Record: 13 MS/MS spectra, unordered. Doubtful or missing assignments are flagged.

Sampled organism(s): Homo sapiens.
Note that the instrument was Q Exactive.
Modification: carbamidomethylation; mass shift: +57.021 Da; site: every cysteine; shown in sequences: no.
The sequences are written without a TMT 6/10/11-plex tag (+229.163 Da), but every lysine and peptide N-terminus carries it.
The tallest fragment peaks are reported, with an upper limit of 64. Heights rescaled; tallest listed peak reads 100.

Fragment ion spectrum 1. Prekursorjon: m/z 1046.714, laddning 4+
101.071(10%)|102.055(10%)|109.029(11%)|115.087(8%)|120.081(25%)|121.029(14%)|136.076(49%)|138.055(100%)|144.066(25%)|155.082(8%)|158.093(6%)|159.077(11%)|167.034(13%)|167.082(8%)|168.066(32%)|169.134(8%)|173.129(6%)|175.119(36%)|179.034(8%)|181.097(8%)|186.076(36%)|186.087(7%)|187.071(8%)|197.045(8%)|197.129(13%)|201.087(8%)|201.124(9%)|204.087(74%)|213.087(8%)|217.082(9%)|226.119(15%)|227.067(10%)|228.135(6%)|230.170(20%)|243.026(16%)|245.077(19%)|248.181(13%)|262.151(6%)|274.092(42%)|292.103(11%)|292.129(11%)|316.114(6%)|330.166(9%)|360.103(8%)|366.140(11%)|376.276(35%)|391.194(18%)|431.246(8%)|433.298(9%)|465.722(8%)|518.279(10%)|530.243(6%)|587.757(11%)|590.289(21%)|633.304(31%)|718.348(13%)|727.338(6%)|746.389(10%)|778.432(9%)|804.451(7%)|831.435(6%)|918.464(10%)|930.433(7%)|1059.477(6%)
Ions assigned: none
Interpretation: unidentified

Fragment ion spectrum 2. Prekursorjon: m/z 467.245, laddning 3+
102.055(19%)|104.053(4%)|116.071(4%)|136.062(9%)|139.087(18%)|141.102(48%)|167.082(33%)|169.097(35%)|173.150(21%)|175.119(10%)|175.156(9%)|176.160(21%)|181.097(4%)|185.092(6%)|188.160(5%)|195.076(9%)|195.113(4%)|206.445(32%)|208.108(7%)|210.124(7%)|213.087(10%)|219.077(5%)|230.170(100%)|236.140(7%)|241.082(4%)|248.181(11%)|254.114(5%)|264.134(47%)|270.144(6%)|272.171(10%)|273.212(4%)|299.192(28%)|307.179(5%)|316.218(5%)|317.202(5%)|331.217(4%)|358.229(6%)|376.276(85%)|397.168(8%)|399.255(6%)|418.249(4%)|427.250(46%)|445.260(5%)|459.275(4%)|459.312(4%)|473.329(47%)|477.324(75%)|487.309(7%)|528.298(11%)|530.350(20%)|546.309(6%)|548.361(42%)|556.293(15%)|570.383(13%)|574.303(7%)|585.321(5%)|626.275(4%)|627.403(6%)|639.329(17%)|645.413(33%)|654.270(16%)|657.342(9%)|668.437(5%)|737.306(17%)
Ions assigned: 376.276 y1 +K, 477.324 y2 +T, 548.361 y3 +A, 645.413 y4 +P, 397.168 b1 +S(ph), 654.270 b3 +QE, 459.312 y2-H2O, 530.350 y3-H2O, 627.403 y4-H2O, 427.250 b2-H3PO4, 556.293 b3-H3PO4, 657.342 b4-H3PO4, 737.306 b4-H2O, 626.275 a3, 270.144 int(TPA), 102.055 Imm-E, 230.170 intact tag
Interpretation: S(ph)QETPATK
Probability: 0.90
Competing matches: SQET(ph)PATK (0.05)
Positional isomers that this scan does not fully resolve.
Explained intensity: 47%

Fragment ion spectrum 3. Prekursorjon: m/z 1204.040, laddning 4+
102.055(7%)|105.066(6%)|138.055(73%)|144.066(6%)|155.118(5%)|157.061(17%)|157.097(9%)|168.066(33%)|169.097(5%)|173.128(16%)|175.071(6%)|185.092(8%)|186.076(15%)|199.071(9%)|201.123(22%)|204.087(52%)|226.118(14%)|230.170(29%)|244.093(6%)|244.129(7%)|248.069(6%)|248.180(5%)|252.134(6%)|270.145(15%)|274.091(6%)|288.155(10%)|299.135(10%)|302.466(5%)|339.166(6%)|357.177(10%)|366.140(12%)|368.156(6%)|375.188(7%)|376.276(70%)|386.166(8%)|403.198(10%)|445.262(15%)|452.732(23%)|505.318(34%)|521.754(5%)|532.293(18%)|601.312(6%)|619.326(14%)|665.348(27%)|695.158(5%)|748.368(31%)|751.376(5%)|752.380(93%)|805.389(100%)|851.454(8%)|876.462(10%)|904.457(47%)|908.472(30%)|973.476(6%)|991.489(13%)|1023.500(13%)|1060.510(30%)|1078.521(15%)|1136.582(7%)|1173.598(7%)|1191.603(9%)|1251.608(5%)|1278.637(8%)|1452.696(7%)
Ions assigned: none
Interpretation: unknown

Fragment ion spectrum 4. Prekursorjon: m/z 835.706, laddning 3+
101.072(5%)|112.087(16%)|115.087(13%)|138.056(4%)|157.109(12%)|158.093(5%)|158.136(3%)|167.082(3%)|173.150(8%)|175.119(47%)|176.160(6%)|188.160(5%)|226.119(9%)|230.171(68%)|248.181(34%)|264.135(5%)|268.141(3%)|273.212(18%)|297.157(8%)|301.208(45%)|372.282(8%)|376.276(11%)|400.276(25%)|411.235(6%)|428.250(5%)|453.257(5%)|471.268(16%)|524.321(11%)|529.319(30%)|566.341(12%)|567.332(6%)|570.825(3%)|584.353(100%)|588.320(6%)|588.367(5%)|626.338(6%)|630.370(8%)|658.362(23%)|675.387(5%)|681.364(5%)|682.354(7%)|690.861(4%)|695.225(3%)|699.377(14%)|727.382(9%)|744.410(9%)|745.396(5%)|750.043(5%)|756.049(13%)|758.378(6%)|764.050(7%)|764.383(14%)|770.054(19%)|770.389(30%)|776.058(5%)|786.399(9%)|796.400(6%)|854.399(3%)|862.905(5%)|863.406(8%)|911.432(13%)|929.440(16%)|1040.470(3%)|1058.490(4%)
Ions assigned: 175.119 y1 +R, 471.268 y4 +PAQ, 584.353 y5 +L, 699.377 y6 +D, 301.208 b1 +A, 400.276 b2 +V, 529.319 b3 +E, 658.362 b4 +E, 157.109 y1-H2O, 158.093 y1-NH3, 453.257 y4-H2O, 681.364 y6-H2O, 682.354 y6-NH3, 626.338 y10-NH3(2+), 727.382 b5-H3PO4, 273.212 a1, 372.282 a2, 630.370 a4, 297.157 int(PAQ), 101.072 Imm-Q, 112.087 Imm-R-NH3, 230.171 intact tag
Interpretation: AVEES(ph)S(ph)DEERQRDLPAQR via the M+1 peak
Probability: 0.99
Explained intensity: 58%

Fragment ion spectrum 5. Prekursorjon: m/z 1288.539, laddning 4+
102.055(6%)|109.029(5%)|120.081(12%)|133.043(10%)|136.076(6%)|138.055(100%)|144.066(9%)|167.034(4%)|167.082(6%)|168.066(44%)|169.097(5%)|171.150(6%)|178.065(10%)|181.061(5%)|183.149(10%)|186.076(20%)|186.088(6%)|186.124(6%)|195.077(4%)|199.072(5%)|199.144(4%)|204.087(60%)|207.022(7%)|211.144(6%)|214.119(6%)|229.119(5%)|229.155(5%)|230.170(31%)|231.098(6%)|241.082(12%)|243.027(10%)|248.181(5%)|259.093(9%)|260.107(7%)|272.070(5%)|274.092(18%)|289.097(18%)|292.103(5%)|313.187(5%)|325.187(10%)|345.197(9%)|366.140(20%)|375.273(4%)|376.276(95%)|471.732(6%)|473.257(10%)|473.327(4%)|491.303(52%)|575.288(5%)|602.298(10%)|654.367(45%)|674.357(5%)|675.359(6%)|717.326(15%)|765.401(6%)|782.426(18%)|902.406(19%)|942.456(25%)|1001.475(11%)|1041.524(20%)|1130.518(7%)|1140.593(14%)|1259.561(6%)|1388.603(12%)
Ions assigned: none
Interpretation: no confident match

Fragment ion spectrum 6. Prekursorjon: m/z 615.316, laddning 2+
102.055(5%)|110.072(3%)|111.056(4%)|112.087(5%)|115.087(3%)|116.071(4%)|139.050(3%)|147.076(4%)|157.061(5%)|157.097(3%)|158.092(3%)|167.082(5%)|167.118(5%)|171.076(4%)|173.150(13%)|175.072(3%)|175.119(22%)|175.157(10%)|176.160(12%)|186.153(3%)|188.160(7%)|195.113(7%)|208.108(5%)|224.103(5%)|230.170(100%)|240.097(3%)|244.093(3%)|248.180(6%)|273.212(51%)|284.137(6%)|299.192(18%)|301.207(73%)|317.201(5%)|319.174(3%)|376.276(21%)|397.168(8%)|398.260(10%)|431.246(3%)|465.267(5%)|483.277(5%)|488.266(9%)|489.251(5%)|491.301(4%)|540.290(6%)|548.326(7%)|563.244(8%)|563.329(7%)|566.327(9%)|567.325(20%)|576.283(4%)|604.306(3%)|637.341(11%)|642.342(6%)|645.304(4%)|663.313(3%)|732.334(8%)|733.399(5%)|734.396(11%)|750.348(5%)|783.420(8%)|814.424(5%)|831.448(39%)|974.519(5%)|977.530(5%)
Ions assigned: 175.119 y1 +R, 301.207 b1 +A, 398.260 b2 +P, 158.092 y1-NH3, 540.290 y6-H3PO4, 637.341 y7-H3PO4, 319.174 y7-H3PO4(2+), 734.396 y8-H3PO4, 831.448 y9-H3PO4, 273.212 a1, 566.327 precursor-H3PO4(2+), 112.087 Imm-R-NH3, 230.170 intact tag
Interpretation: APPPPAAGS(ph)R
Probability: 0.99
Explained intensity: 52%

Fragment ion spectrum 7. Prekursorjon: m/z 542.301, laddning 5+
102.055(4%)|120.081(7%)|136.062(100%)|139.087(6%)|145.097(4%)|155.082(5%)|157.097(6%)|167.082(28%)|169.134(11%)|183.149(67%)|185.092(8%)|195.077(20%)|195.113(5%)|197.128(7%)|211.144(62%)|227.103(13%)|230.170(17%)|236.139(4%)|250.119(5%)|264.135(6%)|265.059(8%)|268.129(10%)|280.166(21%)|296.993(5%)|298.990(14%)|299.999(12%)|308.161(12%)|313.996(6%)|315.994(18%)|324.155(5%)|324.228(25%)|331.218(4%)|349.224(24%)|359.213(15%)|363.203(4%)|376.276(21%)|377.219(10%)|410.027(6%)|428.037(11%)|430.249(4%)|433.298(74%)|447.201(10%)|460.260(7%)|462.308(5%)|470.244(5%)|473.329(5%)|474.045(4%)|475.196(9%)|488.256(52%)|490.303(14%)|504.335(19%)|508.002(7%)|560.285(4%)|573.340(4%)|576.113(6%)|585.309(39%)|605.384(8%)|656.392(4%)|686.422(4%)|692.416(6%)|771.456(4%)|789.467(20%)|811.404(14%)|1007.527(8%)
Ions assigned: 376.276 y1 +K, 433.298 y2 +G, 504.335 y3 +A, 605.384 y4 +T, 692.416 y5 +S, 789.467 y6 +P, 359.213 b1 +E, 488.256 b2 +E, 585.309 b3 +P, 811.404 b5 +PE, 1007.527 b7 +PV, 771.456 y6-H2O, 470.244 b2-H2O, 331.218 a1, 460.260 a2, 324.155 int(EPP), 324.228 int(PII), 475.196 int(PS(ph)PI), 102.055 Imm-E, 230.170 intact tag
Interpretation: EEPPEPVPS(ph)PIIPILPSTAGK via the M+1 peak
Probability: 0.99
Explained intensity: 37%

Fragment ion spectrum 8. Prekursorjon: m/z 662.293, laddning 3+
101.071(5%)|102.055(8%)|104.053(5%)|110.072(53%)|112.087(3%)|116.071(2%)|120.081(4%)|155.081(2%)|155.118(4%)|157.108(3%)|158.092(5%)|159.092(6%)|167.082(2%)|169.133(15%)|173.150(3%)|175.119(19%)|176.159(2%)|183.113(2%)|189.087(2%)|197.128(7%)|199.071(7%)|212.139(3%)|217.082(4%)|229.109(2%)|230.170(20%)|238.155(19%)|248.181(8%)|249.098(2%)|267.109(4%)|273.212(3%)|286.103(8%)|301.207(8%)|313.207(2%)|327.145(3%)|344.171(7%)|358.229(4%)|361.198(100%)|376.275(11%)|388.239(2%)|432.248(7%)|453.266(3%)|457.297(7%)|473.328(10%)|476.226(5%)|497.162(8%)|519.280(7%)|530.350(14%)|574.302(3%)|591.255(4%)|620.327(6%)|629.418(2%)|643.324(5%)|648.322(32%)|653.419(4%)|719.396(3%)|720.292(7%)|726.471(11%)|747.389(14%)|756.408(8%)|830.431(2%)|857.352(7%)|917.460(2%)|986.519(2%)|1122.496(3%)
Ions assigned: 175.119 y1 +R, 361.198 y2 +W, 476.226 y3 +D, 591.255 y4 +D, 720.292 y5 +E, 857.352 y6 +H, 301.207 b1 +A, 432.248 b2 +M, 519.280 b3 +S, 648.322 b4 +E, 747.389 b5 +V, 157.108 y1-H2O, 158.092 y1-NH3, 344.171 y2-NH3, 830.431 b6-H2O, 917.460 b7-H3PO4, 273.212 a1, 620.327 a4, 719.396 a5, 189.087 int(SE-CO), 199.071 int(SE-H2O), 217.082 int(SE), 249.098 int(HE-H2O), 267.109 int(HE), 497.162 int(EVTS(ph)), 102.055 Imm-E, 104.053 Imm-M, 110.072 Imm-H, 112.087 Imm-R-NH3, 159.092 Imm-W, 230.170 intact tag
Interpretation: AMSEVTS(ph)LHEDDWR
Probability: 0.75
Competing matches: AMSEVT(ph)SLHEDDWR (0.25)
Positional isomers that this scan does not fully resolve.

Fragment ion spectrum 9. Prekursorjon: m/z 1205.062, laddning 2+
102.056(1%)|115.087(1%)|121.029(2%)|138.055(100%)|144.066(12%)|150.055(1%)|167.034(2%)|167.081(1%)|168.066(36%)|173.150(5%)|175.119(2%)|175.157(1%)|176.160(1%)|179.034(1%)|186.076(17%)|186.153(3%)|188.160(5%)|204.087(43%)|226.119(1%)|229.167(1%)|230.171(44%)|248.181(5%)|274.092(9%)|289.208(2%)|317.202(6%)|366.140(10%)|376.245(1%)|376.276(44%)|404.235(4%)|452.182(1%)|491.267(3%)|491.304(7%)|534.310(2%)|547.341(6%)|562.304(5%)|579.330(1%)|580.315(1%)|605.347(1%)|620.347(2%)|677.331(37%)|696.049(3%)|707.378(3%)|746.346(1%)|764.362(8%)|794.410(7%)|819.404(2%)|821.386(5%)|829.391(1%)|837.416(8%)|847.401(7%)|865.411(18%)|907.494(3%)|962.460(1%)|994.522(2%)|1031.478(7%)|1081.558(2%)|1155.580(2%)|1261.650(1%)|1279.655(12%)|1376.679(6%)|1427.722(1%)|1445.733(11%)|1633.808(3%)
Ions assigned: none
Interpretation: no peptide assigned

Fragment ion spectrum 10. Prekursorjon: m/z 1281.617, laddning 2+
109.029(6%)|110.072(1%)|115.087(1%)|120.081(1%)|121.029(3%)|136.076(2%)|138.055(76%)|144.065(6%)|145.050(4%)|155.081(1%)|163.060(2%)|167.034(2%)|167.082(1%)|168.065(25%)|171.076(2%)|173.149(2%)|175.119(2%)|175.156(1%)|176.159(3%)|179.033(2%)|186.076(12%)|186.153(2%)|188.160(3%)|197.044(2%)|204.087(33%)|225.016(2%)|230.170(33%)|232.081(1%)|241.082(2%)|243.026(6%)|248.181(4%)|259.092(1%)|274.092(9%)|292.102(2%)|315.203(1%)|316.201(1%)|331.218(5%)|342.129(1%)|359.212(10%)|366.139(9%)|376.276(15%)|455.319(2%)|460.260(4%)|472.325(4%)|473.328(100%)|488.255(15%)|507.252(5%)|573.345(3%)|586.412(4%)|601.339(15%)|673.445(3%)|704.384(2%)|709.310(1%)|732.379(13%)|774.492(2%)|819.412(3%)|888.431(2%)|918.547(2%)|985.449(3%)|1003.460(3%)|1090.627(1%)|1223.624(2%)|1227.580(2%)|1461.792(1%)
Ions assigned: 376.276 y1 +K, 473.328 y2 +P, 586.412 y3 +I, 673.445 y4 +S, 774.492 y5 +T, 918.547 y7 +GS, 1090.627 y9 +TA, 1461.792 y12 +LEE, 359.212 b1 +E, 488.255 b2 +E, 601.339 b3 +L, 732.379 b4 +M, 819.412 b5 +S, 455.319 y2-H2O, 888.431 b6-H3PO4, 1003.460 b7-H3PO4, 331.218 a1, 460.260 a2, 573.345 a3, 704.384 a4, 241.082 int(EE-H2O), 259.092 int(EE), 230.170 intact tag
Interpretation: EELMSS(ph)DLEETAGSTSIPK
Probability: 0.95
Explained intensity: 49%

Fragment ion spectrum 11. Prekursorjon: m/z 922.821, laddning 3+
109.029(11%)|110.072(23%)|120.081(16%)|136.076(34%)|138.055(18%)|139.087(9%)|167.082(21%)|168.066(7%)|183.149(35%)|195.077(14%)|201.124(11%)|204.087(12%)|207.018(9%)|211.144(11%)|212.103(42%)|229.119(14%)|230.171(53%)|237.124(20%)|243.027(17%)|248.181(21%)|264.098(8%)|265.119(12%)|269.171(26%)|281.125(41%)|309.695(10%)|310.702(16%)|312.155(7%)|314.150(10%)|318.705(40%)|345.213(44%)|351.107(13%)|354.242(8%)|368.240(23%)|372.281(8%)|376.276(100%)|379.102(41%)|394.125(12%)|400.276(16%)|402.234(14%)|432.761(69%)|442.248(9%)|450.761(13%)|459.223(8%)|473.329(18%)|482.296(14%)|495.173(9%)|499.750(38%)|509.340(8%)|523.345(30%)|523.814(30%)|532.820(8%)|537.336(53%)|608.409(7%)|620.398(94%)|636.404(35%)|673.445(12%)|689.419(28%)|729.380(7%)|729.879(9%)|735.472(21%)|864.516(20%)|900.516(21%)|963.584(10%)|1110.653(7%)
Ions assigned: 376.276 y1 +K, 523.345 y2 +F, 620.398 y3 +P, 310.702 y3(2+), 499.750 y6(2+) +PNS(ph), 400.276 b2 +GL, 537.336 b3 +H, 269.171 b3(2+), 636.404 b4 +V, 318.705 b4(2+), 735.472 b5 +V, 368.240 b5(2+), 864.516 b6 +E, 432.761 b6(2+), 963.584 b7 +V, 482.296 b7(2+), 532.820 b8(2+) +T, 729.380 b11(2+) +YDD, 689.419 y4-H3PO4, 345.213 y4-H3PO4(2+), 402.234 y5-H3PO4(2+), 900.516 y6-H3PO4, 450.761 y6-H3PO4(2+), 1110.653 y8-H3PO4, 523.814 b8-H2O(2+), 372.281 a2, 509.340 a3, 608.409 a4, 183.149 int(PI-CO), 201.124 int(VT), 211.144 int(PI), 212.103 int(PN), 229.119 int(VE), 237.124 int(TY-CO), 265.119 int(TY), 312.155 int(DVP), 379.102 int(PNS(ph)), 394.125 int(YDD), 495.173 int(TYDD), 110.072 Imm-H, 120.081 Imm-F, 136.076 Imm-Y, 230.171 intact tag, 729.879 b11(2+)+i
Interpretation: GLHVVEVTYDDVPIPNS(ph)PFK via the M+2 peak
Probability: 0.99
Explained intensity: 81%

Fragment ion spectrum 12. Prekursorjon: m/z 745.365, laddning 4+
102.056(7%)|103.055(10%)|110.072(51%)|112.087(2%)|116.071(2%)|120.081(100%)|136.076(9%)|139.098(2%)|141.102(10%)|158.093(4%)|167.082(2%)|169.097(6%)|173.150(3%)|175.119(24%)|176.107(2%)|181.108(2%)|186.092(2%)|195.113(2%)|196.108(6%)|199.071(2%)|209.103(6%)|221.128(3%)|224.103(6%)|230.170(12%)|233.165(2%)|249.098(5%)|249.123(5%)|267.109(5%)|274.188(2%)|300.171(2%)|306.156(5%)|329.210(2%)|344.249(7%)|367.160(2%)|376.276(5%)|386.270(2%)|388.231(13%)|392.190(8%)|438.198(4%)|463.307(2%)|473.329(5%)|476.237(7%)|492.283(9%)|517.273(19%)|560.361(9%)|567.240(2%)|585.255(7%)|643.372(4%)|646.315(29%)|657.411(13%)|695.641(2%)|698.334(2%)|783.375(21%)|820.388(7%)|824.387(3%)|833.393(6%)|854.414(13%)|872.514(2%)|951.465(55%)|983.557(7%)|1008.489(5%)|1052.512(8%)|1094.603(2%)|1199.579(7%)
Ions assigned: none
Interpretation: unknown

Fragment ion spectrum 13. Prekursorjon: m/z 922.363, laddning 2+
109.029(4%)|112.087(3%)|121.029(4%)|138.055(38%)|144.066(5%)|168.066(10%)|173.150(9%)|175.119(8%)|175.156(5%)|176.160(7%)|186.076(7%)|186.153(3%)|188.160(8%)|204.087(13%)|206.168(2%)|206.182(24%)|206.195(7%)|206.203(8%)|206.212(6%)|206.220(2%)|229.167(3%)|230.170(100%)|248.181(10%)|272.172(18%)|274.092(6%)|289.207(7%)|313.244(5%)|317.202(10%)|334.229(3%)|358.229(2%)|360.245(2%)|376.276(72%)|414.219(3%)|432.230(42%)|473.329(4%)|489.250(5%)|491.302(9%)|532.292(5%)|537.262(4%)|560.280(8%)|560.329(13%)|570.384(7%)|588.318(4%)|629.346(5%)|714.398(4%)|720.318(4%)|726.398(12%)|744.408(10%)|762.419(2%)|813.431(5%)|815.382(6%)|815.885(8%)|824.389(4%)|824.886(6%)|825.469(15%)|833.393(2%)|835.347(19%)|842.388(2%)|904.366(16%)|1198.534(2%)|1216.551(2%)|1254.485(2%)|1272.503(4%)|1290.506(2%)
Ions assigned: 376.276 y1 +K, 491.302 y2 +D, 842.388 y5 +PSS(ph), 317.202 b1 +S, 432.230 b2 +D, 489.250 b3 +G, 720.318 b5 +AC, 835.347 b6 +D, 560.329 y3-H3PO4, 744.408 y5-H3PO4, 414.219 b2-H2O, 904.366 b7-H3PO4, 289.207 a1, 230.170 intact tag
Interpretation: SDGACDS(ph)PSS(ph)DK
Probability: 0.90
Competing matches: SDGACDS(ph)PS(ph)SDK (0.10)
Positional isomers that this scan does not fully resolve.
Explained intensity: 48%